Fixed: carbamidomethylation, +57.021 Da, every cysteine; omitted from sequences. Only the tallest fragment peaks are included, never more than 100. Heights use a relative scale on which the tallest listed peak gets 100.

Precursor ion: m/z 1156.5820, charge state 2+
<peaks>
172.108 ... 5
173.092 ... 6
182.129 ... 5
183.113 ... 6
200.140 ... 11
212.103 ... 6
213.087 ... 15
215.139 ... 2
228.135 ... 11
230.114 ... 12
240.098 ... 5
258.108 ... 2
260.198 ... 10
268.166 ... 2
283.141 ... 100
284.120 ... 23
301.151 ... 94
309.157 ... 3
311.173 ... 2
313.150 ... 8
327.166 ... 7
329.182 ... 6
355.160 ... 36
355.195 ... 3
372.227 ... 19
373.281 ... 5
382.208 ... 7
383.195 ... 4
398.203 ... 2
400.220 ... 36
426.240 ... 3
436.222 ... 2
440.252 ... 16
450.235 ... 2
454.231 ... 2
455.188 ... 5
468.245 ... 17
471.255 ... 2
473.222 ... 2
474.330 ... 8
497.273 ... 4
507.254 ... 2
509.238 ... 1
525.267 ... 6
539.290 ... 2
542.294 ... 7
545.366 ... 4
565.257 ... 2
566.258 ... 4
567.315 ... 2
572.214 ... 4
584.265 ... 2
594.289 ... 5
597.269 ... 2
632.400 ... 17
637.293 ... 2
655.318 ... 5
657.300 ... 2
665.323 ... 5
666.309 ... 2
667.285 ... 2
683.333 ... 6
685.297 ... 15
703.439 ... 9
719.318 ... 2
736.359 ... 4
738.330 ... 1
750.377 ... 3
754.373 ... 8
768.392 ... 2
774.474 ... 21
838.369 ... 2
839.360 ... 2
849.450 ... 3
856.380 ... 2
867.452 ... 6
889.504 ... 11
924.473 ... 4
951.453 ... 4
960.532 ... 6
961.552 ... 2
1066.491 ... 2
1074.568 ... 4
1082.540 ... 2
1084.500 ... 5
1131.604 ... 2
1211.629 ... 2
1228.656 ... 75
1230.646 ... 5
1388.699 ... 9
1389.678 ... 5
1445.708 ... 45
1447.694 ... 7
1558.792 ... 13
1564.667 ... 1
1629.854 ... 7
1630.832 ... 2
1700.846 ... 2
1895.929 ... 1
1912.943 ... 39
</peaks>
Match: ATQVPDAALGCPGNADAASATLIK (99%)
PTMs: only the fixed ones; Elemental formula: C97H162N28O35S; Calculated mass: 2311.1478 Da; Mass error: +0.7 ppm; From protein: Uncharacterized protein (SMACR_04420, A0A8S8ZRA8); Position in protein: 215-238; Observed mass: 2311.149 Da; Order taken from the database: A1-T2, I23-K24
Fragment ions: y_2 (260.20); y_3 (373.28); y_4 (474.33); y_5 (545.37); y_6 (632.40); y_7 (703.44); y_8 (774.47); y_9 (889.50); y_10 (960.53); y_11 (1074.57); y_12 (1131.60); y_13 (1228.66); y_14 (1388.70); y_15 (1445.71); y_16 (1558.79); y_18 (1700.85); y_20 (1912.94); b_2 (173.09); b_3 (301.15); b_4 (400.22); b_5 (497.27); b_7 (683.33); b_8 (754.37); b_9 (867.45); b_10 (924.47); b_11 (1084.50); y_13-17 (1211.63); y_20-17 (1895.93); b_3-18 (283.14); b_3-17 (284.12); b_4-18 (382.21); b_4-17 (383.20); b_6-18 (594.29); b_7-18 (665.32); b_7-17 (666.31); b_8-18 (736.36); b_9-18 (849.45); b_11-18 (1066.49); a_4 (372.23); QV-28 internal (200.14); TQ-18 internal (212.10); PD internal (213.09); TL internal (215.14); QV internal (228.14); TQ internal (230.11); DAA internal (258.11); TQV-18 internal (311.17); TQV internal (329.18); PDAA internal (355.16); PGNAD internal (455.19); PDAAL internal (468.25); PDAALG internal (525.27)

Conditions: Source species: Sordaria macrospora. Recorded for this sample: material: mycelium, biotin affinity-enriched proteins; medium: Biomalt maize medium. Cleaved with trypsin. Acquisition instrument: Q Exactive HF. Fragment m/z values are singly charged equivalents where a charge could be assigned, and as recorded otherwise.